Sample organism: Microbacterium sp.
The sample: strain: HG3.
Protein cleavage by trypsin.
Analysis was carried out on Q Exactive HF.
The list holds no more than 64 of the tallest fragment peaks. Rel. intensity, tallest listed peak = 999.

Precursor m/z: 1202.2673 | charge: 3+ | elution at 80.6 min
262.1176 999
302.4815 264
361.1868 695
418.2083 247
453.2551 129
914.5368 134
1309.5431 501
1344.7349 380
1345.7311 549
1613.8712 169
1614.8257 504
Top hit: NFVGLSDGTQEWTNPATGAKGEGPLYKDVIFHR, 0.60
Annotated peaks:
- b2, 262.1176
- b3, 361.1868
- b4, 418.2083
- y7, 914.5368
- y11, 1344.7349
- y11 isotope, 1345.7311